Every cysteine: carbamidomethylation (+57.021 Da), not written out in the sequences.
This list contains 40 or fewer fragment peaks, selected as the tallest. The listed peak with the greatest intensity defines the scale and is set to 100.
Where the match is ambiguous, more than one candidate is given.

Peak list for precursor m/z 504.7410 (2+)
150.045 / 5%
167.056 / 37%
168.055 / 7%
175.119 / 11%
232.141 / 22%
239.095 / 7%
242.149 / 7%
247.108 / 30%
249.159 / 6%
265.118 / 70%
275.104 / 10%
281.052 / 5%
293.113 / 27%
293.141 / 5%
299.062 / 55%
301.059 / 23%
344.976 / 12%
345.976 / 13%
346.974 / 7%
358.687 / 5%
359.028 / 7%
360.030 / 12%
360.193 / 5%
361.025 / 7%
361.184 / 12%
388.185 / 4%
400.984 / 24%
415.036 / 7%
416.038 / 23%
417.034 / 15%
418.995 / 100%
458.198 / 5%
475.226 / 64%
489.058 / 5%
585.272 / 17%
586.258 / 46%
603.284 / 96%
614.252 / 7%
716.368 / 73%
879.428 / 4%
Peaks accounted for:
- 603.284: y5
- 716.368: y6
- 265.118: a2
- 475.226: y4
- 586.258: y5-NH3
- 293.113: b2
- 232.141: y2
- 585.272: y5-H2O
- 361.184: y3
- 175.119: y1
- 275.104: b2-H2O
- 242.149: int. IQ
- 458.198: y4-NH3
- 293.141: y5-H2O²⁺
- 358.687: y6²⁺
- 879.428: y7
- 388.185: b3-H2O
Interpretation: EYIQNEGR
How sure: confident
Source protein: Uncharacterized protein (aq_374, O66697)
Species: Aquifex aeolicus
Residues the ladder does not order: none

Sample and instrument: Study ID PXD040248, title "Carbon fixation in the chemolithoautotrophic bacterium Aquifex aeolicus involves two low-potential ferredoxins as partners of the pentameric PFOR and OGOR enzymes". Taxonomy: Aquifex aeolicus. Experimental condition: strain: VF5; material: cells; medium: SME mineral medium with H2/CO2 and thiosulfate; time: late exponential phase; extract: soluble fraction. The peptides result from digestion with trypsin. Spectra were acquired by HCD fragmentation; the instrument was Q Exactive.